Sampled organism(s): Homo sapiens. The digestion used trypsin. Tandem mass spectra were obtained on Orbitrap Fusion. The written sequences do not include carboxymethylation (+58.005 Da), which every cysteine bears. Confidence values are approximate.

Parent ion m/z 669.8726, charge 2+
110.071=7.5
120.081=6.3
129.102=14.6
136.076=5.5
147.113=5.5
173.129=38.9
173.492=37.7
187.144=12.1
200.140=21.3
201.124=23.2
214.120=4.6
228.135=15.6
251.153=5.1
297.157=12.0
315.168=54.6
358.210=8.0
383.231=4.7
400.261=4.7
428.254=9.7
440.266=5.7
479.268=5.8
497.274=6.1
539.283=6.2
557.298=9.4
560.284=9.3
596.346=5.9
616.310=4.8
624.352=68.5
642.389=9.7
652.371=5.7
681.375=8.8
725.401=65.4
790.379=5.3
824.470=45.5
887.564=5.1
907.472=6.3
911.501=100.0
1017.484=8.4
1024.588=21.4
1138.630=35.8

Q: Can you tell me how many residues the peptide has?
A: A total of 13 residues.

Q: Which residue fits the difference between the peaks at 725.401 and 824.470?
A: Taking the difference yields 99.069, in agreement with valine (V), residue mass 99.068.

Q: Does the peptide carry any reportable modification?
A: No reportable modification.

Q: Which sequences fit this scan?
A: TVNLSVTPSPAPR (confidence 0.99)

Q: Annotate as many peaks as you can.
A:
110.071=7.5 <?>
120.081=6.3 <?>
129.102=14.6 <?>
136.076=5.5 <?>
147.113=5.5 <?>
173.129=38.9 <a2>
173.492=37.7 <?>
187.144=12.1 <?>
200.140=21.3 <internal NL-CO>
201.124=23.2 <b2>
214.120=4.6 <internal VN>
228.135=15.6 <internal NL>
251.153=5.1 <?>
297.157=12.0 <b3-H2O>
315.168=54.6 <b3>
358.210=8.0 <?>
383.231=4.7 <?>
400.261=4.7 <a4>
428.254=9.7 <b4>
440.266=5.7 <y4>
479.268=5.8 <?>
497.274=6.1 <b5-H2O>
539.283=6.2 <?>
557.298=9.4 <?>
560.284=9.3 <?>
596.346=5.9 <b6-H2O>
616.310=4.8 <?>
624.352=68.5 <y6>
642.389=9.7 <?>
652.371=5.7 <?>
681.375=8.8 <?>
725.401=65.4 <y7>
790.379=5.3 <?>
824.470=45.5 <y8>
887.564=5.1 <?>
907.472=6.3 <?>
911.501=100.0 <y9>
1017.484=8.4 <?>
1024.588=21.4 <y10>
1138.630=35.8 <y11>

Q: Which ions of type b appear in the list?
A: b2, b3 and b4.

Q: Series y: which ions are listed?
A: y4, y6, y7, y8, y9, y10 and y11.